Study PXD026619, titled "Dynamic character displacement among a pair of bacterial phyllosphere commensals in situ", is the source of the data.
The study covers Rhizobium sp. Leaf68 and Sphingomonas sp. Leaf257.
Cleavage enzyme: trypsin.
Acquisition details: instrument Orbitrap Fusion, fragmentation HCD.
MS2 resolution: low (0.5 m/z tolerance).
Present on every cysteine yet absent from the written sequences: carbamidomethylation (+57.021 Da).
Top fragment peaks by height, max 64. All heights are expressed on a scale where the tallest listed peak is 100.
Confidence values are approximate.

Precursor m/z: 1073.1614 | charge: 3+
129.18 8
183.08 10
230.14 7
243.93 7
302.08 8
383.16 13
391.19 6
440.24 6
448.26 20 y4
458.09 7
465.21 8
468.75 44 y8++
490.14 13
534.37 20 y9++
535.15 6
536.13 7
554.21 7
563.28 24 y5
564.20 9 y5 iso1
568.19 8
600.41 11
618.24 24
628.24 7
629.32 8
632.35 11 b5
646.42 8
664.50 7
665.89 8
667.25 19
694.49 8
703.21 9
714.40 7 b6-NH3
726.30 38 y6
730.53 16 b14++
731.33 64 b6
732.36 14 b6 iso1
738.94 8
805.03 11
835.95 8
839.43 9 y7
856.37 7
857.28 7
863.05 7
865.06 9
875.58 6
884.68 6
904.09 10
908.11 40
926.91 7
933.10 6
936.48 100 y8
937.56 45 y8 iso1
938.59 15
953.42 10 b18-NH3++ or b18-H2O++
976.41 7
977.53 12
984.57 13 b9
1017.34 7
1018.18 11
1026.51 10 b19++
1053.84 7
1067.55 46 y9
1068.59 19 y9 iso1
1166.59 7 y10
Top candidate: IKNEM(ox)VPGVEGGMTQYDGEVMPIYDAAMR
Conf.: 0.90
Explained intensity: 56%
Precursor neutral mass: 3216.462 Da
Residues the ladder does not order: I1-M5, P7-V9, E10-T14, Q15-E19, A26-R29